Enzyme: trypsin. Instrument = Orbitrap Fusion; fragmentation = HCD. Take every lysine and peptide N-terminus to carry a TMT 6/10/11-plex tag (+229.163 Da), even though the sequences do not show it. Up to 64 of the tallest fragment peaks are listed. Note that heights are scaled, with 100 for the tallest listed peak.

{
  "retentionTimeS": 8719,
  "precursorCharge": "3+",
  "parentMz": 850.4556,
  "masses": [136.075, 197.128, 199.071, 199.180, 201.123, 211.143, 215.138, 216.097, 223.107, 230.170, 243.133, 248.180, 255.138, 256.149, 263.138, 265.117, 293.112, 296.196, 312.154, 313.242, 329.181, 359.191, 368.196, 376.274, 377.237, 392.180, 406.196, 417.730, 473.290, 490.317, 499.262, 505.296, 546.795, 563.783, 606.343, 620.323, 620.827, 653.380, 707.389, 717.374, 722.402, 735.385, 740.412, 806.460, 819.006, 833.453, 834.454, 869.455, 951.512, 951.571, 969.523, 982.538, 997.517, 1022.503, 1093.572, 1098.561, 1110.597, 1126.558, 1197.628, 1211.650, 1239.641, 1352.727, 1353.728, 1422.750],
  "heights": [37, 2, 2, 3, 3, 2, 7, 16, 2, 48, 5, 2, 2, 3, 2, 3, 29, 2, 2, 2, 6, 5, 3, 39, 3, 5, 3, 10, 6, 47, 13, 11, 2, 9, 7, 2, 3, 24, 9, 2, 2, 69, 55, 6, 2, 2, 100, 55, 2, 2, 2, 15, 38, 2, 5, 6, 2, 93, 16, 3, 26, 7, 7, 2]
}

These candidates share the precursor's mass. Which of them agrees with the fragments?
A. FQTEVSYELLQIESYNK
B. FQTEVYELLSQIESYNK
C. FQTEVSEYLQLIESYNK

It's B: FQTEVYELLSQIESYNK.

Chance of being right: 0.99
Identified fragments: 834.454 b5; 1126.558 b7; 735.385 b4; 869.455 y5; 740.412 y4; 230.170 whole tag; 490.317 y2; 376.274 y1; 997.517 b6; 136.075 Y immonium; 293.112 YE internal; 1239.641 b8; 653.380 y3; 216.097 SQ internal; 1197.628 y8; 982.538 y6; 505.296 b2; 707.389 a4; 606.343 b3; 215.138 EL-CO internal; 1353.728 b9 isotope; 1352.727 b9; 806.460 a5; 473.290 y2-NH3; 329.181 LSQ internal; 1098.561 a7; 243.133 EL internal; 1093.572 y7-NH3; 392.180 EVY internal; 377.237 b1; 1211.650 a8; 406.196 YEL internal; 201.123 LS internal; 265.117 YE-CO internal; 969.523 a6; 722.402 y4-H2O; 546.795 y7-H2O++; 263.138 VY internal; 1110.597 y7; 717.374 b4-H2O